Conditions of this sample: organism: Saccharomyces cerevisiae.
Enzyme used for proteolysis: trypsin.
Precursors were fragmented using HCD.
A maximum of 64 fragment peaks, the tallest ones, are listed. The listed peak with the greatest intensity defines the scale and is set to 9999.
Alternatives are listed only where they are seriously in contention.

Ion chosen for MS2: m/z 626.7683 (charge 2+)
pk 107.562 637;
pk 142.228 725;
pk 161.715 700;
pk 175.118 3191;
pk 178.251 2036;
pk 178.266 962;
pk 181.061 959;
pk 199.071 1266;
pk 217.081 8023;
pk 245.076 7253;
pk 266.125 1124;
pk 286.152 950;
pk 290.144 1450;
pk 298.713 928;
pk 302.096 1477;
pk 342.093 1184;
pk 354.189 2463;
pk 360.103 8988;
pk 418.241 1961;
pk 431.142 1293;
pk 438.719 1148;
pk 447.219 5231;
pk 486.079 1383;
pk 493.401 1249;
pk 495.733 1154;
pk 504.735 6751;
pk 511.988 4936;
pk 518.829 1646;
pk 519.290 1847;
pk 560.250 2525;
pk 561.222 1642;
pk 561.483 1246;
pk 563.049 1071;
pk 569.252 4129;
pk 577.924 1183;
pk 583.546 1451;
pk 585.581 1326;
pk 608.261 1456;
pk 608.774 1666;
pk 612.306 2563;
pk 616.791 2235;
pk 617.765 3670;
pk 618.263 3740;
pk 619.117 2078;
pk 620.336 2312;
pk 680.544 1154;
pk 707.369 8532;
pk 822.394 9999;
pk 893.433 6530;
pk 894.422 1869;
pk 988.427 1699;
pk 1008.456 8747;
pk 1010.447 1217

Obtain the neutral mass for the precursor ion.
Neutral mass: 1251.522 Da; formula: (m/z − 1.00728) × 2.

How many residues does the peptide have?
Residue count: 11.

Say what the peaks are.
ion	m/z
y1 +R	175.12
y2 +D	290.14
y3 +K	418.24
y4 +T	519.29
y5 +T	620.34
y6 +S	707.37
y6 2+	354.19
y7 +D	822.39
y8 +A	893.43
y8 2+	447.22
y9 +D	1008.46
y9 2+	504.74
y10 2+ +E	569.25
b2 +DE	245.08
b3 +D	360.10
b4 +A	431.14
y9-H2O 2+	495.73
y10-H2O 2+	560.25
b3-H2O	342.09
a2	217.08
parent-H2O 2+	617.77
parent-NH3 2+	618.26
int(DAD)	302.10

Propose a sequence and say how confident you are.
DEDADSTTKDR
Est. probability: 99%
Lower-ranked matches: none

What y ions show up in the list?
y1, y2, y3, y4, y5, y6, y7, y8, y9 and y10.

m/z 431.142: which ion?
m/z 431.142, ion b4, the first 4 residues (DEDA), charge 1+.

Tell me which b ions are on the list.
b2, b3 and b4.